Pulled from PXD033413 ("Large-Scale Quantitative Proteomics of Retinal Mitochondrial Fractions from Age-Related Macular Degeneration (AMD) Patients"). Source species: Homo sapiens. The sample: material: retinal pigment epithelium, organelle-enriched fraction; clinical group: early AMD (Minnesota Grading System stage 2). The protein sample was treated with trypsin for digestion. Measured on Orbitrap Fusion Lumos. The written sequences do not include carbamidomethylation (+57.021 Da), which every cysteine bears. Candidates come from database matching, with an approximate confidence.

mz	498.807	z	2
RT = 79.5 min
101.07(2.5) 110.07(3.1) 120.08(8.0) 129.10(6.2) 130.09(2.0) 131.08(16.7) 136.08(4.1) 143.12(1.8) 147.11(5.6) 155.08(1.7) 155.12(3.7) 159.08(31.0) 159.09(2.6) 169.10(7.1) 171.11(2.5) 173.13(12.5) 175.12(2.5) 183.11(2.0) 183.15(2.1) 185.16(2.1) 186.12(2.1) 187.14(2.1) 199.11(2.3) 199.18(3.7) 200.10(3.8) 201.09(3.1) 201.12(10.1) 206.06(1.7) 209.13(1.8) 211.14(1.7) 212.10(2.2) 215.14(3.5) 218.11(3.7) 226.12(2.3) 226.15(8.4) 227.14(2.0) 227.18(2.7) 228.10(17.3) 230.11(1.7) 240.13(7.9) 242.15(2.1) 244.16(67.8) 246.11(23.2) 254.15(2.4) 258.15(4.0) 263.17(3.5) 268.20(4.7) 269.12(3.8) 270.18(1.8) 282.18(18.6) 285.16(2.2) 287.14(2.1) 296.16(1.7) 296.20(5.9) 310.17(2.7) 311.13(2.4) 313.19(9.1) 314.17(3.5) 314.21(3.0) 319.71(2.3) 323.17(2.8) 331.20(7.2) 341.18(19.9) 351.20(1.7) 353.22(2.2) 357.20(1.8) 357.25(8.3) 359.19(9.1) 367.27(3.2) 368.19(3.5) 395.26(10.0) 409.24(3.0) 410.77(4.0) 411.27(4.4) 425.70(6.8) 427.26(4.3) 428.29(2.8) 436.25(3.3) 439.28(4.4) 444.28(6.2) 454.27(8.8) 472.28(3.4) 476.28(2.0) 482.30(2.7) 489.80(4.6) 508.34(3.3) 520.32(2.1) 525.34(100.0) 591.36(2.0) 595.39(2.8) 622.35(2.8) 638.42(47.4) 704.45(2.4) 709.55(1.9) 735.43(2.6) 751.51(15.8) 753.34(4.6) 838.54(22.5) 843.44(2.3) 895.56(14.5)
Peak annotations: 147.11 (y1 +K), 244.16 (y2 +P), 357.25 (y3 +L), 428.29 (y4 +A), 525.34 (y5 +P), 263.17 (y5²⁺), 638.42 (y6 +L), 319.71 (y6²⁺), 751.51 (y7 +L), 838.54 (y8 +S), 895.56 (y9 +G), 159.08 (b2 +TG), 246.11 (b3 +S), 359.19 (b4 +L), 472.28 (b5 +L), 129.10 (y1-H2O), 130.09 (y1-NH3), 226.15 (y2-H2O), 227.14 (y2-NH3), 410.77 (y8-H2O²⁺), 439.28 (y9-H2O²⁺), 228.10 (b3-H2O), 341.18 (b4-H2O), 454.27 (b5-H2O), 622.35 (b7-H2O), 735.43 (b8-H2O), 131.08 (a2), 218.11 (a3), 331.20 (a4), 444.28 (a5), 489.80 (precursor-H2O²⁺), 169.10 (int PA), 173.13 (int SL-CO), 183.11 (int SL-H2O), 183.15 (int LP-CO), 199.18 (int LL-CO), 201.12 (int SL), 211.14 (int LP), 227.18 (int LL), 240.13 (int GSL-H2O), 258.15 (int GSL), 282.18 (int LPA), 296.20 (int SLL-H2O), 314.21 (int SLL), 395.26 (int LLPA)
Likeliest peptide: TGSLLPALPK
Probability correct: 99%
Modifications: none | Molecular formula: C46H81N11O13 | Explained intensity: 78% | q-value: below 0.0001 | Protein match: Low-density lipoprotein receptor-related protein 2 (LRP2, P98164) | Species: Homo sapiens | Order not fixed by the main ion series: none